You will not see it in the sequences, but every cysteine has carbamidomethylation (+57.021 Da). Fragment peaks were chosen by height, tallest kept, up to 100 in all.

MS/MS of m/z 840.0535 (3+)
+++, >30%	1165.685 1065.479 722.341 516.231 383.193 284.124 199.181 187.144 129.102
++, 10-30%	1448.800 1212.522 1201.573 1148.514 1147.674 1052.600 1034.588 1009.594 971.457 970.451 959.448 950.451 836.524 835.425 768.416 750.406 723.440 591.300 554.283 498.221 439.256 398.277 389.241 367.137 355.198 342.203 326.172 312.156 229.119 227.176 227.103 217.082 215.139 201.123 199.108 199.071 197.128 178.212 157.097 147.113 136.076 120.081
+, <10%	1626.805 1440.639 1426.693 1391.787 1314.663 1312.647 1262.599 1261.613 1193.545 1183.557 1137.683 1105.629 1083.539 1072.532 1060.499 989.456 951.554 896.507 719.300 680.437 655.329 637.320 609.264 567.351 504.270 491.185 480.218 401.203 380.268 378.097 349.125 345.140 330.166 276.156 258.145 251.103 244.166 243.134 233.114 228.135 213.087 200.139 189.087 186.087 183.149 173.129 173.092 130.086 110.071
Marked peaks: 147.11: y1 +K | 276.16: y2 +E | 389.24: y3 +L | 504.27: y4 +D | 591.30: y5 +S | 722.34: y6 +M | 835.43: y7 +I | 950.45: y8 +D | 1065.48: y9 +D | 1212.52: y10 +M(+15.99) | 227.18: b2 +LI | 342.20: b3 +D | 129.10: y1-H2O | 130.09: y1-NH3 | 258.15: y2-H2O | 1148.51: y10-CH4SO | 1261.61: y11-CH4SO | 989.46: b10-H2O | 1060.50: b11-H2O | 199.18: a2 | 312.16: internal IDT-H2O | 330.17: internal IDT | 345.14: internal DTAG | 378.10: internal M(+15.99)DD | 401.20: internal IDTA | 491.19: internal IM(+15.99)DD | 136.08: Y immonium | 1262.60: y11-CH4SO isotope
Proposed peptide: LIDTAGDYGTANIM(+15.99)DDIMSDLEK as its M+1 isotope 75%; or LIDTAGDYGTAN(+0.98)IM(+15.99)DDIMSDLEK 15%
The 1 Da shift has two readings: isotope or deamidation.
Measured neutral mass: 2517.139 Da (M+1 peak)

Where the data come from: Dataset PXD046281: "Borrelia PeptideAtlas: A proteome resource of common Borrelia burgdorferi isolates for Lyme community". The sample is from Borreliella burgdorferi. The sample: run type: fraction series; strain: B31-5A4; extract: total proteome, high pH reversed-phase fractionation; fraction: fraction 14.